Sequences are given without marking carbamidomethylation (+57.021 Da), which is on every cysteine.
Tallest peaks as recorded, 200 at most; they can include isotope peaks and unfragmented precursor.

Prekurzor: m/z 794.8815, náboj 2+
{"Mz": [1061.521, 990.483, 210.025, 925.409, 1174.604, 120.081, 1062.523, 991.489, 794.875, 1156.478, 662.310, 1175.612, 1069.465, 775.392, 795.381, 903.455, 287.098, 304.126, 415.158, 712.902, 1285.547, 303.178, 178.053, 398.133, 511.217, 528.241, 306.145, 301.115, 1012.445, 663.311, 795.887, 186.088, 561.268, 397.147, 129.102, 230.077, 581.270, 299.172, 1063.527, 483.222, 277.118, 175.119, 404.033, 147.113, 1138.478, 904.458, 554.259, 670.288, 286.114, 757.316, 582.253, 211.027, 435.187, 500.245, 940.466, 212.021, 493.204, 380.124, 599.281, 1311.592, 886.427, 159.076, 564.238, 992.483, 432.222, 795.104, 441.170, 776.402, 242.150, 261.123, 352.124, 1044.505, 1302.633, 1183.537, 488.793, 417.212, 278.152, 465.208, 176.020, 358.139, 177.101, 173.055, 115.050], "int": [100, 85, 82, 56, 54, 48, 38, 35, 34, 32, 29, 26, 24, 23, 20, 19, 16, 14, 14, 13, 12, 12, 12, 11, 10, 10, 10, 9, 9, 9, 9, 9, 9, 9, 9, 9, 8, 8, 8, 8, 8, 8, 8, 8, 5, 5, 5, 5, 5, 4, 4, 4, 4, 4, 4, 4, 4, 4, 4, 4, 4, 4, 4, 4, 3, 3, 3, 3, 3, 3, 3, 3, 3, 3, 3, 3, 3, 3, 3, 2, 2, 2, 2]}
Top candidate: GGDGQLASQITEEGAR - confident, 99%
Modifications: none | Formula: C63H105N21O27 | Theoretical neutral mass: 1587.7489 Da | Precursor mass error: -0.3 ppm | Matched intensity: 54% | Backbone bonds with an ion: 13 of 15 | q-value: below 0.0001 | Source protein: Ferric iron-binding periplasmic protein HitA (hitA, Q9HVA8) | Protein positions: 63-78
Fragment ions:
1061.52	y10
990.48	y9
1174.60	y11
1062.52	y10 iso1
991.49	y9 iso1
662.31	y6
1175.61	y11 iso1
775.39	y7
903.46	y8
287.10	b4
415.16	b5
303.18	y3
398.13	b5-NH3
511.22	b6-NH3
528.24	b6
301.12	DGQ internal
663.31	y6 iso1
186.09	GQ internal
561.27	y5
397.15	b5-H2O
230.08	b3
581.27	b7-H2O
299.17	GQL internal
1063.53	y10 iso2
175.12	y1
904.46	y8 iso1
582.25	b7-NH3
500.25	a6
599.28	b7
886.43	y8-NH3
432.22	y4
776.40	y7 iso1
242.15	QL internal
1044.51	y10-NH3
358.14	GDGQ internal
173.06	GD internal
115.05	b2
Likely interfering peptide: TGFESGSPASCDTFK (2+), giving y1 147.11, b2 159.08, b3 306.15, b4 435.19, y5 670.29, y6 757.32, y8 925.41, y9 1012.45, y10 1069.47

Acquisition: Organism(s): Pseudomonas aeruginosa PAO1. The study asks how Pseudomonas aeruginosa changes its proteome when it senses siderophores made by other microbes (xenosiderophores). PAO1 was grown under iron starvation with or without different xenosiderophores, and cell lysates were analysed by shotgun proteomics in biological triplicates. The peptides come from proteins digested with trypsin. Instrument of acquisition: Q Exactive.